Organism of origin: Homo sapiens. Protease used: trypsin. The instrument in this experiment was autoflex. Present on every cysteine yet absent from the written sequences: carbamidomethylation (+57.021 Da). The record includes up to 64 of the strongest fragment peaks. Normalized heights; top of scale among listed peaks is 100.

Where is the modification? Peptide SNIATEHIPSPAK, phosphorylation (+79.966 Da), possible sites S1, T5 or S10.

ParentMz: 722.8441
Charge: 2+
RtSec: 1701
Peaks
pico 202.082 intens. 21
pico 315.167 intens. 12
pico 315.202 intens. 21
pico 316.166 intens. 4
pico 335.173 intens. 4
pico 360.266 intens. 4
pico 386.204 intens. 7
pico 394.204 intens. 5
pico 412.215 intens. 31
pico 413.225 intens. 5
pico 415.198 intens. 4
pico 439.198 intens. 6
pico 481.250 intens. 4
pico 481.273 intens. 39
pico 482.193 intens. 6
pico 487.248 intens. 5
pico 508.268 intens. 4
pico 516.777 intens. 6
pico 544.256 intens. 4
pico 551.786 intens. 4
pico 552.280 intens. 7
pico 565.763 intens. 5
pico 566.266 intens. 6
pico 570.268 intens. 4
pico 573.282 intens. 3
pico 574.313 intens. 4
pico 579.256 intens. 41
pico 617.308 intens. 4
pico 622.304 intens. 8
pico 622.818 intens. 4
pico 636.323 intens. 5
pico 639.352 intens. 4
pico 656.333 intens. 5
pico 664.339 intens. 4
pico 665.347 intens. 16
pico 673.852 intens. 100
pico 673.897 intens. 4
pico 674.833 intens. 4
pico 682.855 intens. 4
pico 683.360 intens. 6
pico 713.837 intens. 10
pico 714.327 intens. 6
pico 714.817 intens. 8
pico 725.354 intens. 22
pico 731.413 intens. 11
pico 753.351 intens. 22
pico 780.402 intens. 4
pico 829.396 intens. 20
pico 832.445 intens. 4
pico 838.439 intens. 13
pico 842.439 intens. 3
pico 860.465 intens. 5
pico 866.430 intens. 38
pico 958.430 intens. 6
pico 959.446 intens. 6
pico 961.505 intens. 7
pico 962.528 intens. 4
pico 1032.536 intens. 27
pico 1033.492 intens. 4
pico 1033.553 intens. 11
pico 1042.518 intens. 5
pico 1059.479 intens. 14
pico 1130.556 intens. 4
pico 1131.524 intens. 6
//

The evidence from y5+ at 579.256, b7+ at 753.351 and b8+ at 866.430 fits S10 and not T5. S10 accounts for y5+ at 579.256, b7+ at 753.351 and b8+ at 866.430, which S1 cannot do. The modification lies on S10, hence SNIATEHIPS[Phospho]PAK.

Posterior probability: 0.99
Ion assignments: 202.082 [b2+] | 315.167 [b3+] | 315.202 [y3+] | 386.204 [b4+] | 415.198 [y7++] | 481.250 [y9-H3PO4++] | 481.273 [y5-H3PO4+] | 482.193 [y4+] | 487.248 [b5+] | 516.777 [y10-H3PO4++] | 565.763 [y10++] | 566.266 [y10++ iso1] | 579.256 [y5+] | 622.304 [y11++] | 673.852 [parent-H3PO4++] | 713.837 [parent-H2O++] | 714.327 [parent-NH3++] | 725.354 [a7+] | 731.413 [y7-H3PO4+] | 753.351 [b7+] | 829.396 [y7+] | 838.439 [a8+] | 860.465 [y8-H3PO4+] | 866.430 [b8+] | 958.430 [y8+] | 961.505 [y9-H3PO4+] | 1032.536 [y10-H3PO4+] | 1059.479 [y9+]